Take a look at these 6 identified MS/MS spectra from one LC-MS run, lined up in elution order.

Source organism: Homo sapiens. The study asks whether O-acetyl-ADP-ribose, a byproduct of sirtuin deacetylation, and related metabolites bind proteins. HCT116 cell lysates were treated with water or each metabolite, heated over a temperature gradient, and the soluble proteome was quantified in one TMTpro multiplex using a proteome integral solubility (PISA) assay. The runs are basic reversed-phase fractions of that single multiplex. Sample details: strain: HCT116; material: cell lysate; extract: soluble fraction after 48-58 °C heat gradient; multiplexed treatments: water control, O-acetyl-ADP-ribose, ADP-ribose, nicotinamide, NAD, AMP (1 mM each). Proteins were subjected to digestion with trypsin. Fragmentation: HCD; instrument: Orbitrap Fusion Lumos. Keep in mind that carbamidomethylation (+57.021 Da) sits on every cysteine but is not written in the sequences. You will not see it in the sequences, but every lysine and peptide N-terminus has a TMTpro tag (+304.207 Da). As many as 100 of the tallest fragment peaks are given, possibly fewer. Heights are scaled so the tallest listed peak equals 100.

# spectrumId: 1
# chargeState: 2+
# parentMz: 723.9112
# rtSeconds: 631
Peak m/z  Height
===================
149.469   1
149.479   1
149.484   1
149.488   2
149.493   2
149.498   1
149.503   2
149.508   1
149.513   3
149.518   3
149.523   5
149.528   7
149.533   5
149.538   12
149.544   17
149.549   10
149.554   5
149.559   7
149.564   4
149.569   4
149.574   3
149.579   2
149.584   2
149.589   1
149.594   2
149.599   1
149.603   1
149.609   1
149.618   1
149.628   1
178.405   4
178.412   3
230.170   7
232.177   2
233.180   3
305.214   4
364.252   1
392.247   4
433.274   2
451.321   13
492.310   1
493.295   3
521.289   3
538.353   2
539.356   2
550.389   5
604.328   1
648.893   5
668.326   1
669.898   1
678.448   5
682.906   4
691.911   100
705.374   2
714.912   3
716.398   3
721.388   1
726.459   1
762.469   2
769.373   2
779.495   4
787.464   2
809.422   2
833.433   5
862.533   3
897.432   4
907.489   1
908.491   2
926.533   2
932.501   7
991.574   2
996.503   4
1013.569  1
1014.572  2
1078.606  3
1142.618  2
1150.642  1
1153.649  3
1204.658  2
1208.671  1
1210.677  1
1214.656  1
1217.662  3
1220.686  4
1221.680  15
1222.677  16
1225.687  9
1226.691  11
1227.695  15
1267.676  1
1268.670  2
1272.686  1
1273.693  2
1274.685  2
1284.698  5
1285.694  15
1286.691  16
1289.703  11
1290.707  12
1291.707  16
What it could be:
- SEM[Oxidation]TQVK | 90%
Molecular formula: C49[13C]14H109N11[15N]4O20S | Calculated mass: 1445.8045 Da | Protein match: Sulfite oxidase, mitochondrial (SUOX, P51687)
Peak identities:
y_1: 451.321
y_2: 550.389
y_3: 678.448
y_4: 779.495
y_5: 926.533
b_1: 392.247
b_2: 521.289
b_3: 668.326
b_4: 769.373
b_5: 897.432
b_6: 996.503
y_4-17: 762.469
y_5-64: 862.533
y_6-64: 991.574
b_3-64: 604.328
b_4-64: 705.374
b_5-64: 833.433
b_6-64: 932.501
a_1: 364.252
a_2: 493.295
prec-64^2+: 691.911
prec-18^2+: 714.912
whole tag: 305.214

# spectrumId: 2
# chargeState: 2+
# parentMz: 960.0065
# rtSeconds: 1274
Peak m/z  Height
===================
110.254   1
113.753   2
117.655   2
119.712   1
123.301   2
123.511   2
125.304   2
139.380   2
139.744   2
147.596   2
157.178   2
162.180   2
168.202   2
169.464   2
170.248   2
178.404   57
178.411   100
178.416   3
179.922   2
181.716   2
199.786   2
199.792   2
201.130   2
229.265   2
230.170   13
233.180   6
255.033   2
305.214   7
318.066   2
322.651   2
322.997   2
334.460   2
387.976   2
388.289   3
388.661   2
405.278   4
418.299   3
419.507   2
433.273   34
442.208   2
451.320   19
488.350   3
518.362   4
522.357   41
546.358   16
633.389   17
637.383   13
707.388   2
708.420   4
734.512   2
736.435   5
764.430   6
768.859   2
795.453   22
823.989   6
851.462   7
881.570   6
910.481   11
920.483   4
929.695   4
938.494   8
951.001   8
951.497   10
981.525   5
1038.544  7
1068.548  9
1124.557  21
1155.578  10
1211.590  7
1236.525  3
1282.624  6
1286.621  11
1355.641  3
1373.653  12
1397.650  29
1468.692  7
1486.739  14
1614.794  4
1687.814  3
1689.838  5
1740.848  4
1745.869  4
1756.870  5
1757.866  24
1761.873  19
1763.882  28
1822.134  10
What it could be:
- QLSMSSADSADAK | 99%
Molecular formula: C67[13C]14H137N17[15N]4O29S | Calculated mass: 1917.9963 Da | Protein match: Protein PRRC2B (PRRC2B, Q5JSZ5)
Peak identities:
y_1: 451.320
y_2: 522.357
y_3: 637.383
y_4: 708.420
y_5: 795.453
y_6: 910.481
y_7: 981.525
y_8: 1068.548
y_9: 1155.578
y_10: 1286.621
y_11: 1373.653
y_12: 1486.739
b_1: 433.273
b_2: 546.358
b_3: 633.389
b_4: 764.430
b_5: 851.462
b_6: 938.494
b_8: 1124.557
b_9: 1211.590
b_10: 1282.624
b_11: 1397.650
b_12: 1468.692
y_11-18: 1355.641
b_6-18: 920.483
a_1: 405.278
a_2: 518.362
a_4: 736.435
prec-18^2+: 951.001
prec-17^2+: 951.497
whole tag: 305.214

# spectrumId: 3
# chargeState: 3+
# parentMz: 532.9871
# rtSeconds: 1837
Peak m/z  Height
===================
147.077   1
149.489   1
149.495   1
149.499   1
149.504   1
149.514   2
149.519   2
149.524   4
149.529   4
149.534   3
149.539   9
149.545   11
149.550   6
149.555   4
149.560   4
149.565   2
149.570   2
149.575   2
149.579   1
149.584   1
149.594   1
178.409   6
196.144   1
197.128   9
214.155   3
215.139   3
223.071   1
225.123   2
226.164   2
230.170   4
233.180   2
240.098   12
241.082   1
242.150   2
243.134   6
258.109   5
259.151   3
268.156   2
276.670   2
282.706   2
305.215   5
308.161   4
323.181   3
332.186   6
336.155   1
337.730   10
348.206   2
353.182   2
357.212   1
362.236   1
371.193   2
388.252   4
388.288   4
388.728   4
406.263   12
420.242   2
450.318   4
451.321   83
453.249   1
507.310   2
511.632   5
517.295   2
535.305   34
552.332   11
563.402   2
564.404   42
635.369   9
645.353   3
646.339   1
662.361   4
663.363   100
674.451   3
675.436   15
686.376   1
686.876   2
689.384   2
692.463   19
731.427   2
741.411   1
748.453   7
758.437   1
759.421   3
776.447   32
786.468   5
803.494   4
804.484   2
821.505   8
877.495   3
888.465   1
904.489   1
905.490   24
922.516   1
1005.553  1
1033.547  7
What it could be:
- TEQLEQLK | 99%
Molecular formula: C58[13C]14H123N13[15N]4O22 | Calculated mass: 1595.9380 Da | Protein match: Calcium-binding and coiled-coil domain-containing protein 2 (CALCOCO2, Q13137)
Peak identities:
y_1: 451.321
y_1^2+: 226.164
y_2: 564.404
y_2^2+: 282.706
y_3: 692.463
y_4: 821.505
b_1: 406.263
b_2: 535.305
b_3: 663.363
b_4: 776.447
b_5: 905.490
b_6: 1033.547
y_3-18: 674.451
y_3-17: 675.436
y_4-18: 803.494
y_4-17: 804.484
b_2-18: 517.295
b_3-18: 645.353
b_3-17: 646.339
b_4-18: 758.437
b_4-17: 759.421
b_5-17: 888.465
a_2: 507.310
a_3: 635.369
a_4: 748.453
a_5: 877.495
a_6: 1005.553
internal QL-28: 214.155
internal LE-28: 215.139
internal LE-18: 225.123
internal EQ-18: 240.098
internal QL: 242.150
internal LE: 243.134
internal EQ: 258.109
internal EQL-18: 353.182
internal EQL: 371.193
whole tag: 305.215

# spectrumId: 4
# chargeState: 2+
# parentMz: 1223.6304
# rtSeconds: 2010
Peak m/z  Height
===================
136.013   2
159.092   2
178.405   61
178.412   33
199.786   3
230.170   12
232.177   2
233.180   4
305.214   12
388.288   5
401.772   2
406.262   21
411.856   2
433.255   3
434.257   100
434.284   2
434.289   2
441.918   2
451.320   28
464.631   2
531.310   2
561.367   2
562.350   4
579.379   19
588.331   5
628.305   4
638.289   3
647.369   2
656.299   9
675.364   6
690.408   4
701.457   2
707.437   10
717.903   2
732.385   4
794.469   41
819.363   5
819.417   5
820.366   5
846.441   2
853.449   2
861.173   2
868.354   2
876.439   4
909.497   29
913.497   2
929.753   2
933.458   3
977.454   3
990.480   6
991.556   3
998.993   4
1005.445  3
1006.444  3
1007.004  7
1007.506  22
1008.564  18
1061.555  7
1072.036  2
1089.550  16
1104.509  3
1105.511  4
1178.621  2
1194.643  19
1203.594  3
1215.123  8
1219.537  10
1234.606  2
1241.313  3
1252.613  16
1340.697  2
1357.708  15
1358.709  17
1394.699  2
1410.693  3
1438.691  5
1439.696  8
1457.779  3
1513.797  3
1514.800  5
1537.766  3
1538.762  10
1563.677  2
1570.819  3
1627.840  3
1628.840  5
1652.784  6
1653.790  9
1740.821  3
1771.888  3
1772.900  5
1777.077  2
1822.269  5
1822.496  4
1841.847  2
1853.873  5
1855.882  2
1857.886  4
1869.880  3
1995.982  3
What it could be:
- EPGSGSGGGVYWVDSQQK | 99%
Molecular formula: C95[13C]14H166N24[15N]4O35 | Calculated mass: 2445.2421 Da | Protein match: Exosome complex component RRP40 (EXOSC3, Q9NQT5)
Peak identities:
y_1: 451.320
y_2: 579.379
y_3: 707.437
y_4: 794.469
y_5: 909.497
y_6: 1008.564
y_7: 1194.643
y_8: 1357.708
y_10: 1513.797
y_11: 1570.819
y_12: 1627.840
y_14: 1771.888
y_17^2+: 1007.004
b_1: 434.257
b_2: 531.310
b_3: 588.331
b_4: 675.364
b_5: 732.385
b_6: 819.417
b_7: 876.439
b_8: 933.458
b_9: 990.480
b_10: 1089.550
b_11: 1252.613
b_12: 1438.691
b_13: 1537.766
b_14: 1652.784
y_1-17: 434.289
y_2-18: 561.367
y_2-17: 562.350
y_3-17: 690.408
y_17-17: 1995.982
b_11-18: 1234.606
a_1: 406.262
a_4: 647.369
a_10: 1061.555
a_12: 1410.693
prec-17^2+: 1215.123
immonium W: 159.092
whole tag: 305.214
y_8 M+1: 1358.709
b_12 M+1: 1439.696
y_10 M+1: 1514.800
y_12 M+1: 1628.840
b_14 M+1: 1653.790
y_14 M+1: 1772.900

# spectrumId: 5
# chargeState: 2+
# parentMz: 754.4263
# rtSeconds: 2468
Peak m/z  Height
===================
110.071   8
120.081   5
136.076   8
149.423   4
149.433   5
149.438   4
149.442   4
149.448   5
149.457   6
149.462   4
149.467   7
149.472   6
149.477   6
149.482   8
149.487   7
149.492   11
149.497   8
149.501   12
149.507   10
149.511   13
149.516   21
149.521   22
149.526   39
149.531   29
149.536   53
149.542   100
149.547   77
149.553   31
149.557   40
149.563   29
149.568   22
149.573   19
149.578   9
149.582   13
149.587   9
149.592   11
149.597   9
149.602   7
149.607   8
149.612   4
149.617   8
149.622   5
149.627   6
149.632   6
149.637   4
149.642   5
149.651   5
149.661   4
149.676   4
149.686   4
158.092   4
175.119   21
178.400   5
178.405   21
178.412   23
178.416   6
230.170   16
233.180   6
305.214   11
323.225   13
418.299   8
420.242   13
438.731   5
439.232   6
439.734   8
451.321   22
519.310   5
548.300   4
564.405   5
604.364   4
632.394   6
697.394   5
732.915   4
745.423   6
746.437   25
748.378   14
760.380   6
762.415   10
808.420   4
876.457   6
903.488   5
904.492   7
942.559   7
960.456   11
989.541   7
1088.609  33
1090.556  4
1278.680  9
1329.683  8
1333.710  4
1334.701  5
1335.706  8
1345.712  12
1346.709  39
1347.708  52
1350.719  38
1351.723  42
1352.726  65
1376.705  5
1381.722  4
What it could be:
- DVLNPVYVER | 90%
Molecular formula: C62[13C]7H111N15[15N]2O20 | Calculated mass: 1506.8367 Da | Protein match: Nondiscriminating glutamyl-tRNA synthetase EARS2, mitochondrial (EARS2, Q5JPH6)
Peak identities:
y_1: 175.119
y_6: 762.415
y_7: 876.457
y_7^2+: 438.731
y_8: 989.541
y_9: 1088.609
b_1: 420.242
b_2: 519.310
b_3: 632.394
b_4: 746.437
b_6: 942.559
y_1-17: 158.092
prec-18^2+: 745.423
immonium Y: 136.076
whole tag: 305.214
y_7^2+ M+1: 439.232

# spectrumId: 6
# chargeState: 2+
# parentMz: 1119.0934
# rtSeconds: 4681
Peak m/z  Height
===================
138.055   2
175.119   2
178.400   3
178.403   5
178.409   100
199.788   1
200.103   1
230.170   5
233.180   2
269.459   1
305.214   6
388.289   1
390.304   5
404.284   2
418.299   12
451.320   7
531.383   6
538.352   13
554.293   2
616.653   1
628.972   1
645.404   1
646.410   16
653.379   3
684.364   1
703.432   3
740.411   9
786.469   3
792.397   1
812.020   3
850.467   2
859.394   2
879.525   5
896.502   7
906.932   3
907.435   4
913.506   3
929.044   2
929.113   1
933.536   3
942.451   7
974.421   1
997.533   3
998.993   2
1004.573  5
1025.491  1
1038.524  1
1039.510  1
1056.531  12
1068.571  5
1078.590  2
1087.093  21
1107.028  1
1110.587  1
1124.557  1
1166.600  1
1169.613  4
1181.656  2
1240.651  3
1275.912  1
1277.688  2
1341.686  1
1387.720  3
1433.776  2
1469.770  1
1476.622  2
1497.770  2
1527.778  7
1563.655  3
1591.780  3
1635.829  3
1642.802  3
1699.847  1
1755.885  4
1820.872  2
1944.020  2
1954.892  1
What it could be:
- ILDGM[Oxidation]FAICGVSDSK | 99%
Molecular formula: C85[13C]14H163N19[15N]4O30S2 | Calculated mass: 2236.1729 Da | Protein match: Histidine--tRNA ligase, cytoplasmic (HARS1, P12081)
Peak identities:
y_1: 451.320
y_2: 538.352
y_3: 653.379
y_4: 740.411
y_6: 896.502
y_7: 1056.531
y_8: 1169.613
y_9: 1240.651
y_10: 1387.720
y_12: 1591.780
b_1: 418.299
b_2: 531.383
b_3: 646.410
b_4: 703.432
b_5: 850.467
b_6: 997.533
b_7: 1068.571
b_8: 1181.656
b_9: 1341.686
b_11: 1497.770
b_13: 1699.847
y_7-18: 1038.524
y_7-17: 1039.510
y_12-64: 1527.778
y_13-64: 1642.802
y_14-64: 1755.885
b_5-64: 786.469
b_6-64: 933.536
b_7-64: 1004.573
b_9-64: 1277.688
b_11-64: 1433.776
b_13-64: 1635.829
a_1: 390.304
prec-64^2+: 1087.093
prec-17^2+: 1110.587
whole tag: 305.214